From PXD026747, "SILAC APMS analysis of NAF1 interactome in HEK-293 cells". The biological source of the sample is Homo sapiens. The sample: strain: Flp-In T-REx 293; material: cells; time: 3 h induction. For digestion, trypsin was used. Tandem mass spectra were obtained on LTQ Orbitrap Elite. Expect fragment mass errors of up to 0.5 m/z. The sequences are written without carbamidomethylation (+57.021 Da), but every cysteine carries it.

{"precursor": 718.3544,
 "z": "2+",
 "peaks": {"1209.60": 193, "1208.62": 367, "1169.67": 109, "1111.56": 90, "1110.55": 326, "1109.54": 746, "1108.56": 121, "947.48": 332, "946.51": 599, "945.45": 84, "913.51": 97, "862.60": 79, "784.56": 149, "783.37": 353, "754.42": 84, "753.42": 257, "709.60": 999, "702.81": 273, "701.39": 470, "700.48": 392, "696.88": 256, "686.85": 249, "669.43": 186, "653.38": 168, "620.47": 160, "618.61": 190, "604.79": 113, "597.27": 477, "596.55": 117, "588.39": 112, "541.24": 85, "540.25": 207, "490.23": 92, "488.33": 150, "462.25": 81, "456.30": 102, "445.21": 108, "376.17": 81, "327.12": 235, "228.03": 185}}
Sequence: INVYYNESSSQK[Label:2H(4)] (0.99)
Modifications: a SILAC label on K12
Precursor error: +1.0 ppm
Share of listed intensity explained: 57%
Cleavages seen: 6 of 11
Taxon: Homo sapiens
Order taken from the database: I1-N2, S8-K12
Peak annotations:
- b2, 228.03
- b3, 327.12
- a4, 462.25
- b4, 490.23
- y5, 540.25
- y5 M+1, 541.24
- y10(2+), 604.79
- b5, 653.38
- y6, 669.43
- precursor-H2O(2+), 709.60
- y7, 783.37
- y7 M+1, 784.56
- y8, 946.51
- y8 M+1, 947.48
- y9, 1109.54
- y9 M+1, 1110.55
- y10, 1208.62
- y10 M+1, 1209.60